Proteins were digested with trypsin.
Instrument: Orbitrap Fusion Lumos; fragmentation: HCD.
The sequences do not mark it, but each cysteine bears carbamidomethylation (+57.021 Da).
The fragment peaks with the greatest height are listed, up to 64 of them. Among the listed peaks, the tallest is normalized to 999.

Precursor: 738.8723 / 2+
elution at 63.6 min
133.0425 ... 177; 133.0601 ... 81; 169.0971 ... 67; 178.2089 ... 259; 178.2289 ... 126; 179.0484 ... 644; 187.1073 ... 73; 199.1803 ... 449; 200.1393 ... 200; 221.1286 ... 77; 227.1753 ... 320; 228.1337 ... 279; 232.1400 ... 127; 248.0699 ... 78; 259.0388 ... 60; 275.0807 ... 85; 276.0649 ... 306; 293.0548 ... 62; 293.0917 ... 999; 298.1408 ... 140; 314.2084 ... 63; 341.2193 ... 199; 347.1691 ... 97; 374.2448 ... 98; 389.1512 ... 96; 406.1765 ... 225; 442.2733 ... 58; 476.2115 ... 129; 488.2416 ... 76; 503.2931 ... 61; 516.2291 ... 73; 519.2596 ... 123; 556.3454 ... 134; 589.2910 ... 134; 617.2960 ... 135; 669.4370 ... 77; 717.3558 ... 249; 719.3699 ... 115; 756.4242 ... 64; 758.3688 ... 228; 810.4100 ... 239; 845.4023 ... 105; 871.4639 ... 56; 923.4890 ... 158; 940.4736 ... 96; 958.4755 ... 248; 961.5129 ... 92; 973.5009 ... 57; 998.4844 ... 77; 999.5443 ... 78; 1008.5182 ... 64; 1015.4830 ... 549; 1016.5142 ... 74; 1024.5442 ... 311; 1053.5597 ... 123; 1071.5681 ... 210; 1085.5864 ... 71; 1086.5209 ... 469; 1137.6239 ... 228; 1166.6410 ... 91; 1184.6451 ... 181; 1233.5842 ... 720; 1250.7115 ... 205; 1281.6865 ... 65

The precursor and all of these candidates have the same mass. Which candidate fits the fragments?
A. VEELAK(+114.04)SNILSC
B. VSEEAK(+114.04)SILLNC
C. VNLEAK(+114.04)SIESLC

B (VSEEAK(+114.04)SILLNC).

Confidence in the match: confident
Peak assignments:
133.0425: imm(C(cam))
169.0971: b2-H2O
179.0484: y1
187.1073: b2
275.0807: y2-H2O
276.0649: y2-NH3
293.0917: y2
298.1408: b3-H2O
314.2084: int SIL
341.2193: int LLN
389.1512: y3-NH3
406.1765: y3
516.2291: b5
519.2596: y4
556.3454: int K(+114.04)SIL
719.3699: y6
758.3688: b6
845.4023: b7
940.4736: b8-H2O
958.4755: b8
961.5129: y7
1053.5597: b9-H2O
1071.5681: b9
1166.6410: b10-H2O
1184.6451: b10